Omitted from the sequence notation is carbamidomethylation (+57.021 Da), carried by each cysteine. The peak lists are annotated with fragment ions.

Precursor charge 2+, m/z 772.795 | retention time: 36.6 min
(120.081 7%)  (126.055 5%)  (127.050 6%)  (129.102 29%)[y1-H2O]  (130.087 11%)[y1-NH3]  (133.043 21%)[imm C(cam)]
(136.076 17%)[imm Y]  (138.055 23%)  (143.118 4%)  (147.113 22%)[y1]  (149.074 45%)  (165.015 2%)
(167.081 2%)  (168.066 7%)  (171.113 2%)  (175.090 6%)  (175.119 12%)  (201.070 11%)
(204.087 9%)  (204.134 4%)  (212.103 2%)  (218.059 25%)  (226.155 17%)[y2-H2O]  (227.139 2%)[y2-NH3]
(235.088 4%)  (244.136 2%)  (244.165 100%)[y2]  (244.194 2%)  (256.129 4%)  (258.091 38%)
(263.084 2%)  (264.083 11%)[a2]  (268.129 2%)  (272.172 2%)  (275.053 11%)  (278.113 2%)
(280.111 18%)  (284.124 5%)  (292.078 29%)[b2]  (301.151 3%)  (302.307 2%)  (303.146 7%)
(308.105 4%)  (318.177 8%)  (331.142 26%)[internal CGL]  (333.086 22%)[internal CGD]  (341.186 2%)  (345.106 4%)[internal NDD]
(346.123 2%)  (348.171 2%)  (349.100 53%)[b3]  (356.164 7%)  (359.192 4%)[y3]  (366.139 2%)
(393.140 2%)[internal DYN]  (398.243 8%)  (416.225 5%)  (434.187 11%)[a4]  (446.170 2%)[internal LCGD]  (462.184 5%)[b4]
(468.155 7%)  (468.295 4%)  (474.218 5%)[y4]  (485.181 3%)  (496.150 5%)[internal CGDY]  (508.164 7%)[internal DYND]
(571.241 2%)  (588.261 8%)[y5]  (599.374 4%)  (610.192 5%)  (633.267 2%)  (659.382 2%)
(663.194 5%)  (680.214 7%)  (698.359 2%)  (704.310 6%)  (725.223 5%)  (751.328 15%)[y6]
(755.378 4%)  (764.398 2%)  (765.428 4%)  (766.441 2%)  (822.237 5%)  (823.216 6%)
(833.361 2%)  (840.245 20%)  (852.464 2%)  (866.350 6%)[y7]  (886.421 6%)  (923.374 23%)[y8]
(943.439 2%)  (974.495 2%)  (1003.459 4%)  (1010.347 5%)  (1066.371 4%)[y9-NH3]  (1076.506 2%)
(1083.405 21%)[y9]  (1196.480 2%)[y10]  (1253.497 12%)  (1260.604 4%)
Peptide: MCGLCGDYNDDPK
Confidence in the match: 99%
Could also be: none close
Modifications: only the fixed ones; Theoretical neutral mass: 1543.5742 Da; Bond coverage: 11 of 12; Source protein: Mucin-2 (Fcgbpl1, E9PVG8); Protein's organism: Mus musculus; Precursor neutral mass: 1543.575 Da; Peptide ends: one end was not made by the enzyme

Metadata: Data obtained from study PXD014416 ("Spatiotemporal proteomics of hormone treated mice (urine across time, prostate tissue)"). Organism: Mus musculus. Recorded for this sample: material: prostate; treatment: untreated; time: 8 weeks. Protein digestion was performed with trypsin. Instrument and fragmentation method: Q Exactive, HCD.